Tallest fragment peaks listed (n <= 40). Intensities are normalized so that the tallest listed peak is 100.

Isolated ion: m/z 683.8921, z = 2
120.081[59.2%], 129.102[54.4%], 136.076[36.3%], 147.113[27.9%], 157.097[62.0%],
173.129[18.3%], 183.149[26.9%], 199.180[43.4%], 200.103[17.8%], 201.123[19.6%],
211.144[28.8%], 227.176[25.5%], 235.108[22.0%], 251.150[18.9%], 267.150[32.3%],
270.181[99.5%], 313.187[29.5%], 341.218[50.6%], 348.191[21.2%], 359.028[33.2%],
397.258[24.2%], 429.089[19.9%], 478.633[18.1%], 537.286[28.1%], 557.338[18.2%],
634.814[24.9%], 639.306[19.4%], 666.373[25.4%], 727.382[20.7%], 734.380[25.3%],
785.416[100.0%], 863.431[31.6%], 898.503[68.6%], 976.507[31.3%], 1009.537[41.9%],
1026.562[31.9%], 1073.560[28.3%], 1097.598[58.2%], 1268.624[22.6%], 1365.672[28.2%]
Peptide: [Carbamyl]-ILAQITGTEHLK 0.99
Modifications: carbamylation on the N-terminus
Precursor error: +5.9 ppm
Backbone bonds with an ion: 7 of 11
Protein: PDZ and LIM domain protein 5 (PDLIM5, Q96HC4)
Protein positions: 285-296
Taxon: Homo sapiens
Stretches of unproven order: T6-E9, H10-L11
Assignments:
120.081[59.2%] <unassigned>, 129.102[54.4%] <a1>, 136.076[36.3%] <unassigned>, 147.113[27.9%] <y1>, 157.097[62.0%] <b1>,
173.129[18.3%] <unassigned>, 183.149[26.9%] <unassigned>, 199.180[43.4%] <unassigned>, 200.103[17.8%] <internal AQ>, 201.123[19.6%] <unassigned>,
211.144[28.8%] <unassigned>, 227.176[25.5%] <unassigned>, 235.108[22.0%] <unassigned>, 251.150[18.9%] <internal HL>, 267.150[32.3%] <unassigned>,
270.181[99.5%] <b2>, 313.187[29.5%] <internal LAQ>, 341.218[50.6%] <b3>, 348.191[21.2%] <unassigned>, 359.028[33.2%] <unassigned>,
397.258[24.2%] <y3>, 429.089[19.9%] <unassigned>, 478.633[18.1%] <unassigned>, 537.286[28.1%] <unassigned>, 557.338[18.2%] <unassigned>,
634.814[24.9%] <unassigned>, 639.306[19.4%] <unassigned>, 666.373[25.4%] <unassigned>, 727.382[20.7%] <unassigned>, 734.380[25.3%] <unassigned>,
785.416[100.0%] <y7>, 863.431[31.6%] <unassigned>, 898.503[68.6%] <y8>, 976.507[31.3%] <unassigned>, 1009.537[41.9%] <y9-NH3>,
1026.562[31.9%] <y9>, 1073.560[28.3%] <unassigned>, 1097.598[58.2%] <y10>, 1268.624[22.6%] <unassigned>, 1365.672[28.2%] <unassigned>

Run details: The sample is from Homo sapiens. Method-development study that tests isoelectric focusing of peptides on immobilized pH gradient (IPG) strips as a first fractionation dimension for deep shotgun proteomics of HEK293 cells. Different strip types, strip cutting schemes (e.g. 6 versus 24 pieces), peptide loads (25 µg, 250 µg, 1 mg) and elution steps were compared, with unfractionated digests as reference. Sample details: run type: fraction series; strain: HEK293; material: cells; dose: 25 µg peptide; fraction: 03. The digestion used trypsin. Fragmentation was carried out by HCD.